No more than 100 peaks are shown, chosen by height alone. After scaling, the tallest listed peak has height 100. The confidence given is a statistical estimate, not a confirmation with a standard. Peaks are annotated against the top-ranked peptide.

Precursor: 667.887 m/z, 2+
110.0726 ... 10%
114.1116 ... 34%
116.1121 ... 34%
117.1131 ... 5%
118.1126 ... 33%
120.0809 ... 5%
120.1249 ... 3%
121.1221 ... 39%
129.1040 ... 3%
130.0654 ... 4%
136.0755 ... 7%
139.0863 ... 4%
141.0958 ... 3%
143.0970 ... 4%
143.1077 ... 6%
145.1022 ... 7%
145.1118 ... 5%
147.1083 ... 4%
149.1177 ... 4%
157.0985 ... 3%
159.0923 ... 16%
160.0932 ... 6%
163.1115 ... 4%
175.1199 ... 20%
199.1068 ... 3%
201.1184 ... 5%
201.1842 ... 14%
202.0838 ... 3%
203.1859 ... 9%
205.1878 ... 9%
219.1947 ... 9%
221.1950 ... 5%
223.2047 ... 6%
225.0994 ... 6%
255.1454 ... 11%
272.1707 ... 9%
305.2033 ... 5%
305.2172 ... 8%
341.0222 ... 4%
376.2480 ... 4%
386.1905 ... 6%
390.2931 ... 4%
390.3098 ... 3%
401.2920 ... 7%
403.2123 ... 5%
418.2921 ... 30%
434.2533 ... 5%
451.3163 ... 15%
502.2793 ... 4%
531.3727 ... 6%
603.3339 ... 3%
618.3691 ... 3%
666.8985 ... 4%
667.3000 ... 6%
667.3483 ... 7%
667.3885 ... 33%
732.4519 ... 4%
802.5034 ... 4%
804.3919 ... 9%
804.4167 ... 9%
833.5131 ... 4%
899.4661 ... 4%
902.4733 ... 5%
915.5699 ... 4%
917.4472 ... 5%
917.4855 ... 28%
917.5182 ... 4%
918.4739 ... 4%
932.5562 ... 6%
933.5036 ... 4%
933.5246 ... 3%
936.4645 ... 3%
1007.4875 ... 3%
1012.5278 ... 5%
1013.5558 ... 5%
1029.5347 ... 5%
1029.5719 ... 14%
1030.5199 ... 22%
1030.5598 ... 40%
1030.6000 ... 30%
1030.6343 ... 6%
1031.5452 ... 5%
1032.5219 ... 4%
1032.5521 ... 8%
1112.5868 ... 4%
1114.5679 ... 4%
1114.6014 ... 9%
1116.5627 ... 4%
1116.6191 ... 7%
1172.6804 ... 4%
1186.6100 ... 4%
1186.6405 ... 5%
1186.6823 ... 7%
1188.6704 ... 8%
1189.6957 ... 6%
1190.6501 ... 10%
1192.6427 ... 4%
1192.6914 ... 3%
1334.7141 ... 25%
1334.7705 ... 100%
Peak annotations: reporter (114.1116) | reporter (116.1121) | reporter (117.1131) | reporter (118.1126) | reporter (121.1221) | y1 (175.1199) | y2-NH3 (255.1454) | y2 (272.1707) | y3-NH3 (386.1905) | a1 (390.2931) | y3 (403.2123) | b1 (418.2921) | y4 (502.2793) | b2 (531.3727) | y5 (603.3339) | b4 (732.4519) | y7 (804.3919) | b5 (833.5131) | y8-H2O (899.4661) | y8 (917.4855) | b6 (932.5562) | parent (1334.7705)
Best hit: (+304.21)-LLSNTVMPR, confident, 99%
Mods: an iTRAQ 8-plex tag on the N-terminus | Formula: C51[13C]7H103N16[15N]O16S | Share of listed intensity explained: 41% | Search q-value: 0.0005 | Protein's organism: Felis catus | Order taken from the database: S3-N4

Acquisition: The sample was prepared from Felis catus. Sample conditions: time: 7 days post-infection. Peptides were generated by digestion with trypsin. Run on TripleTOF 5600.